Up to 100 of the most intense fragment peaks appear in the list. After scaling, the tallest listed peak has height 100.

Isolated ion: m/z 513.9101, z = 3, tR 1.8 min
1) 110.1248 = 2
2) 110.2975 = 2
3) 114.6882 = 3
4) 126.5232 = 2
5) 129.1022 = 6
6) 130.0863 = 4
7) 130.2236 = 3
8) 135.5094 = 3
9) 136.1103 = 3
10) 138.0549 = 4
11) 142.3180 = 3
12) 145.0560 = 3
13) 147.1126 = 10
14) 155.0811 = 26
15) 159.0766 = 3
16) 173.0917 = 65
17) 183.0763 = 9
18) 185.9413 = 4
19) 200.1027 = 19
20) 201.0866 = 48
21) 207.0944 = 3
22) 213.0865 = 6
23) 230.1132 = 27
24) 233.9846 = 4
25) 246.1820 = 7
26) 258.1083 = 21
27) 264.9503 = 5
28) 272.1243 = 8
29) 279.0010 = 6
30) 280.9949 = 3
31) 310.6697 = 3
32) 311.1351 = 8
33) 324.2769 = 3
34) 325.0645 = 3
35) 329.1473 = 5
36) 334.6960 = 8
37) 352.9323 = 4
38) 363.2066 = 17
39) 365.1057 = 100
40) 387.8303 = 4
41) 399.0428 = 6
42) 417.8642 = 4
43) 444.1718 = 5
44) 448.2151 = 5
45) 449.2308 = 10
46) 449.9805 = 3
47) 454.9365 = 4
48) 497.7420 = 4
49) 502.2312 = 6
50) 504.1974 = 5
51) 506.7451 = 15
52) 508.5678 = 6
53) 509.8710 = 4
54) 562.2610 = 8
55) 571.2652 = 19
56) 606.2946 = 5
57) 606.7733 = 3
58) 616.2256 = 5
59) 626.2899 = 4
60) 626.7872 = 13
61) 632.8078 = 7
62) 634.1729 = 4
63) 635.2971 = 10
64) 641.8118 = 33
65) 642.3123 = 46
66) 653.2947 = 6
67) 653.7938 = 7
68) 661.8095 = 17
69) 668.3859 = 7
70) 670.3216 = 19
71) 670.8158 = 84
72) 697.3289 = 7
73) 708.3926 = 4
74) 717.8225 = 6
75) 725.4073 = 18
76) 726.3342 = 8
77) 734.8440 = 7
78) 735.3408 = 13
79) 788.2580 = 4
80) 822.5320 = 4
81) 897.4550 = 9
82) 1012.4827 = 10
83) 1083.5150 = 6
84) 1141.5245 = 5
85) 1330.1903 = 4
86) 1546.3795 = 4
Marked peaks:
- y_1, 147.11
- y_2, 246.18
- y_5, 725.41
- y_5²⁺, 363.21
- y_7, 897.46
- y_7²⁺, 449.23
- y_11²⁺, 670.32
- y_12²⁺, 734.84
- b_2, 201.09
- b_3, 272.12
- y_1-H2O, 129.10
- y_1-NH3, 130.09
- y_8-NH3²⁺, 497.74
- y_9-NH3²⁺, 562.26
- y_10-NH3²⁺, 626.29
- y_11-NH3²⁺, 661.81
- y_12-NH3²⁺, 726.33
- b_2-H2O, 183.08
- a_2, 173.09
- int. EAQ-H2O, 311.14
- int. EAQ, 329.15
Assignment: AEAQENGDH[Carbamidomethyl]REVK
Estimated probability: 40%
Alternative assignments: AEAQENGDHRE[Carbamidomethyl]VK, probability 25%

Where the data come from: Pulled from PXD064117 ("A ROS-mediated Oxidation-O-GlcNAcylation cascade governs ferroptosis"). organism=Homo sapiens. The sample: material: immunoprecipitated FOXK2 protein; extract: FOXK2 immunoprecipitation, S-Trap digest. Digestion was done with trypsin. Fragmentation: HCD; instrument: Orbitrap Fusion Lumos.